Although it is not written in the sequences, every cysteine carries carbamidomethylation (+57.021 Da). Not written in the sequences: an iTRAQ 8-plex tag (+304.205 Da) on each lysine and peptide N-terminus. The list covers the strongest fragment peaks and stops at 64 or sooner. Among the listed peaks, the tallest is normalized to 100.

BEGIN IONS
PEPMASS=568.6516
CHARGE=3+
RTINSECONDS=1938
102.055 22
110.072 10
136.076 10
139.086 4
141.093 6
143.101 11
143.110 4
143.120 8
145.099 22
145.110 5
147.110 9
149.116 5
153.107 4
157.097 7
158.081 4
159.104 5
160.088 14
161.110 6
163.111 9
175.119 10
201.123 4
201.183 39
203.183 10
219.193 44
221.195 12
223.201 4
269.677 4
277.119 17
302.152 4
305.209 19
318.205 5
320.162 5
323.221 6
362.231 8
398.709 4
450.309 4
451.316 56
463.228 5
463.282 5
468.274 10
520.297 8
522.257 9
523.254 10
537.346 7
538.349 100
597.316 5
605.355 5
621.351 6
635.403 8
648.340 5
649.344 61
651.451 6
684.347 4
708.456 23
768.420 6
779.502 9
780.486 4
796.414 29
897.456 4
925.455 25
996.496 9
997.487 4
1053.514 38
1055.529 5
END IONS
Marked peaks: y1 at 451.32 | y2 at 538.35 | y2 2+ at 269.68 | y4 at 708.46 | y5 at 779.50 | b1 at 362.23 | b2 at 463.28 | b3 at 520.30 | b4 at 649.34 | b5 at 796.41 | b6 at 925.46 | b7 at 996.50 | b8 at 1053.51 | a4 at 621.35 | a5 at 768.42 | a6 at 897.46 | int IS at 201.12 | int EF at 277.12 | imm(E) at 102.06 | tag ion at 305.21
Top candidate: GTGEFEAGISK
Confidence in the match: 99%
Close rivals: nothing close
Formula: C61[13C]14H122N18[15N]2O24
Precursor error: -1.3 ppm
Bond coverage: 10 of 10
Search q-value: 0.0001
Specificity: one end was not made by the enzyme

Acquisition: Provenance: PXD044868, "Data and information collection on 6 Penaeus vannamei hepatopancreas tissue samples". Organism: Penaeus vannamei. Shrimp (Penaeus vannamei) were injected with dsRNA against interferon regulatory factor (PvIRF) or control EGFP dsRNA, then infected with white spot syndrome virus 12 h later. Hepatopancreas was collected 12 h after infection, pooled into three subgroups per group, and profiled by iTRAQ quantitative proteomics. The sample was digested using trypsin. Data were collected on Q Exactive HF.